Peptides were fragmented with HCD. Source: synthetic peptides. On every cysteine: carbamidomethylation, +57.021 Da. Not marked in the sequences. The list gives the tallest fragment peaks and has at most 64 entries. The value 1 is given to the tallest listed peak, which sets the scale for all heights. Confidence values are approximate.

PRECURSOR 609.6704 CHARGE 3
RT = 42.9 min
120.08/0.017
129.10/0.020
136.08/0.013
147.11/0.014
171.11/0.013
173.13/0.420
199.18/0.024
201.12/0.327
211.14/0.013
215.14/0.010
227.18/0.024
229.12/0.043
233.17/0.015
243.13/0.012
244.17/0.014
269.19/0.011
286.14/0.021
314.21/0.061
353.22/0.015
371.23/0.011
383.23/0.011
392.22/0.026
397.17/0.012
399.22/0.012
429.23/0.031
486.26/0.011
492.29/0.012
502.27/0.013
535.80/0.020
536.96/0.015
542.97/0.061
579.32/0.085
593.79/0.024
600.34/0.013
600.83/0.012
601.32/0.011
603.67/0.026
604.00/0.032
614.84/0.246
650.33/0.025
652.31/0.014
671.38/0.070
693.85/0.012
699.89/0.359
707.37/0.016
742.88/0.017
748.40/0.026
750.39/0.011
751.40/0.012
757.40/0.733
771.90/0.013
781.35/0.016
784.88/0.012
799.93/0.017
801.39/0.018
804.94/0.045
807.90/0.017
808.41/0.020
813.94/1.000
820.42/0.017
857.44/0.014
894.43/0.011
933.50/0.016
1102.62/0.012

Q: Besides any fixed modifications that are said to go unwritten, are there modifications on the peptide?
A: None.

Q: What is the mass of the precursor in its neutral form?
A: Using (m/z − 1.00728) × 3, the mass is 1825.989 Da.

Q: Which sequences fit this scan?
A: SLLDGLASSPRAPLQSSK (near certain, 99%)

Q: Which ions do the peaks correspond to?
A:
ion	m/z
y1-H2O	129.10
y1	147.11
internal GL	171.11
a2	173.13
internal LL-CO	199.18
b2	201.12
internal PL	211.14
internal LL	227.18
internal LD	229.12
internal LDG	286.14
b3	314.21
internal LLDG	399.22
b4	429.23
b5	486.26
y9^2	492.29
y10^2	535.80
y16^3	542.97
y11^2	579.32
precursor-H2O^3	603.67
precursor-H2O^3+i	604.00
y12^2	614.84
y13^2	671.38
y14^2	699.89
y15-H2O^2	748.40
b8	757.40
y16-H2O^2	804.94
y16^2	813.94